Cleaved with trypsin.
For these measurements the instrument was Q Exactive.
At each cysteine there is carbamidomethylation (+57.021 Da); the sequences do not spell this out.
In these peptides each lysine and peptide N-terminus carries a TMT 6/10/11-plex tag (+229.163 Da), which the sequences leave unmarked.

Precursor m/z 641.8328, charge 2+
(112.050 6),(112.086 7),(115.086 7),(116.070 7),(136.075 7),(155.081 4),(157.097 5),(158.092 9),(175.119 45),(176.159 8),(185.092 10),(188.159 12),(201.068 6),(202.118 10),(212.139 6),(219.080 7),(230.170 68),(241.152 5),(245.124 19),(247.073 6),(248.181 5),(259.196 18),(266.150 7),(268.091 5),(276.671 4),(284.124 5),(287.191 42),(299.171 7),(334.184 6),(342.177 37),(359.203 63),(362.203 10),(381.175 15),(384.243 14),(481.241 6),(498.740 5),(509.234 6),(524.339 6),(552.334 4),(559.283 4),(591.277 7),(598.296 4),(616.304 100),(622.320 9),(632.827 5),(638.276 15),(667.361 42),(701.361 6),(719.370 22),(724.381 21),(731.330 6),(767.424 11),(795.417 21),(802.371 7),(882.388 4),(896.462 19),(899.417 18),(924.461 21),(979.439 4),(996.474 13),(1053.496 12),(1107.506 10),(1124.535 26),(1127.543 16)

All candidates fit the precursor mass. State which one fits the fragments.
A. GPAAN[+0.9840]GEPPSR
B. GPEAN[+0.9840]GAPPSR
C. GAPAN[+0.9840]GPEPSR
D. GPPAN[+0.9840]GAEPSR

D fits best.

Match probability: 0.99
Fragment matches:
112.09	Imm-R-NH3
157.10	PS-CO internal
158.09	y1-NH3
175.12	y1
185.09	PS internal
230.17	cleaved tag
245.12	y2-NH3
259.20	a1
266.15	PPA internal
284.12	PAN[+0.9840] internal
287.19	b1
342.18	y3-NH3
359.20	y3
381.18	PPAN[+0.9840] internal
384.24	b2
498.74	y10^2+
509.23	PPAN[+0.9840]GA internal
524.34	a4
552.33	b4
559.28	y5
598.30	y6-H2O
616.30	y6
632.83	p-H2O^2+
667.36	b5
724.38	b6
731.33	y7
767.42	a7
795.42	b7
802.37	y8
882.39	y9-NH3
896.46	a8
899.42	y9
924.46	b8
979.44	y10-NH3
996.47	y10